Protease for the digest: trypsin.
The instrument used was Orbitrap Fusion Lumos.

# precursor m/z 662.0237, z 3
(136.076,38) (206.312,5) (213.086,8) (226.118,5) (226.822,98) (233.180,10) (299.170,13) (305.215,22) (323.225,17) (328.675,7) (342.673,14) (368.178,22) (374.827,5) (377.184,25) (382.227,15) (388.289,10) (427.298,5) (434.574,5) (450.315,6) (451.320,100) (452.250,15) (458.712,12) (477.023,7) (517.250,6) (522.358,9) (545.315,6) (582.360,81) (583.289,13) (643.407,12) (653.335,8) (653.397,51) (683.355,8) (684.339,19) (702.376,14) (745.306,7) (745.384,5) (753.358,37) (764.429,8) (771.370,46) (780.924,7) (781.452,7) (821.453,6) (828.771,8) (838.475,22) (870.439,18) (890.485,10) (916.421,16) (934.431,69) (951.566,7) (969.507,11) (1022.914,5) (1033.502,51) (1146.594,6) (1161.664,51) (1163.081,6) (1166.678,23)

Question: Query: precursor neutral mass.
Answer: Using (m/z − 1.00728) × 3, the mass is 1983.049 Da.

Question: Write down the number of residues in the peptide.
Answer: 12 amino acid residues.

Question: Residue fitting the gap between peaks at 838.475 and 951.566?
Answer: The peaks are 113.091 apart, matching leucine or isoleucine (L/I) with residue mass 113.084.

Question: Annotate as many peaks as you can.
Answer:
* 136.076 = imm. Y
* 299.170 = internal IGQ
* 305.215 = cleaved tag
* 451.320 = y1
* 452.250 = b1
* 582.360 = y2
* 583.289 = b2
* 653.397 = y3
* 684.339 = b3
* 753.358 = b4-H2O
* 764.429 = y4-NH3
* 771.370 = b4
* 781.452 = y4
* 821.453 = y5-NH3
* 838.475 = y5
* 870.439 = b5-CH4SO
* 916.421 = b5-H2O
* 934.431 = b5
* 951.566 = y6
* 969.507 = b6-CH4SO
* 1033.502 = b6
* 1146.594 = b7

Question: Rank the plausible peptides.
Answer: {"[+304.2071]-M[+15.9949]MTSYVIGQAMK[+304.2071]": 0.95, "[+304.2071]-MM[+15.9949]TSYVIGQAMK[+304.2071]": 0.05}

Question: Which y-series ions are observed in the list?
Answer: y1, y2, y3, y4, y5 and y6.

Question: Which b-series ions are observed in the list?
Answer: b1, b2, b3, b4, b5, b6 and b7.